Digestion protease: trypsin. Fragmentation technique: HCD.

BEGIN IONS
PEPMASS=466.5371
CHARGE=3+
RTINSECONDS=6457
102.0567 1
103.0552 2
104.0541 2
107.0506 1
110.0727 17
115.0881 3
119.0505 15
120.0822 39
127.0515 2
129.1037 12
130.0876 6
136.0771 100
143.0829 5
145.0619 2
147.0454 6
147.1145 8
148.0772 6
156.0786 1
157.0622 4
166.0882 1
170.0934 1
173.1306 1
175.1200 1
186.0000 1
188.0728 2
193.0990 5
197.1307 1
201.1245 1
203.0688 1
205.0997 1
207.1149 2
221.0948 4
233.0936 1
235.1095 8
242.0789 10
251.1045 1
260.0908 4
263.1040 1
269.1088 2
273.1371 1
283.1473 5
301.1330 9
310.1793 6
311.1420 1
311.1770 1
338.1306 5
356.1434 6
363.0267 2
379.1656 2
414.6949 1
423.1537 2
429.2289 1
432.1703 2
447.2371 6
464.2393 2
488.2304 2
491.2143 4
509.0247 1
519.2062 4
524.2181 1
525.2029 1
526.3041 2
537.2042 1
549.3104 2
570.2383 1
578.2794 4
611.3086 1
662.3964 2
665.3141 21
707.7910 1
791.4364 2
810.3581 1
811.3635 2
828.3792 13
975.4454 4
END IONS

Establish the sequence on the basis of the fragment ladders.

Precursor m/z 466.5371, charge 3+, neutral mass 1396.589 Da.

y series (read from the C-terminus; start 19.018, water plus a proton):
y1 147.1145: +128.0967 = K
y2 310.1793: +163.0648 = Y
y3 447.2371: +137.0578 = H
y4 578.2794: +131.0423 = M
y5 665.3141: +87.0347 = S
y6 828.3792: +163.0651 = Y
y7 975.4454: +147.0662 = F
Last y ion to MH+: 422.15 = a gap that this step does not resolve

b series (read from the N-terminus; start 1.007, a proton):
b2 221.0948: +220.0875 = a gap that may be G + Y (this step gives no order)
b4 423.1537: +202.0589 = a gap that may be A + M, or D + S (this step gives no order)

Reading, N- to C-terminus: (220.0875 Da)(202.0589 Da)FYSMHYK (unresolved stretches are given as masses).

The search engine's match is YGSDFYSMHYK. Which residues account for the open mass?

220.0875 = YG (calculated 220.085)
202.0589 = SD (calculated 202.059)
The peptide's calculated mass is 1396.576 Da.

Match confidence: almost certain
Ion assignments: 147.1145 y1 | 310.1793 y2 | 447.2371 y3 | 578.2794 y4 | 665.3141 y5 | 828.3792 y6 | 414.6949 y6++ | 975.4454 y7 | 488.2304 y7++ | 221.0948 b2 | 423.1537 b4 | 129.1037 y1-H2O | 130.0876 y1-NH3 | 429.2289 y3-H2O | 810.3581 y6-H2O | 811.3635 y6-NH3 | 193.0990 a2 | 127.0515 int(GS-H2O) | 145.0619 int(GS) | 203.0688 int(SD) | 233.0936 int(YS-H2O) | 235.1095 int(DF-CO) | 242.0789 int(GSD-H2O) | 251.1045 int(YS) | 260.0908 int(GSD) | 263.1040 int(DF) | 269.1088 int(MH) | 273.1371 int(HY-CO) | 283.1473 int(FY-CO) | 301.1330 int(HY) | 311.1420 int(FY) | 338.1306 int(SMH-H2O) | 356.1434 int(SMH) | 519.2062 int(YSMH) | 104.0541 Imm-M | 110.0727 Imm-H | 120.0822 Imm-F | 136.0771 Imm-Y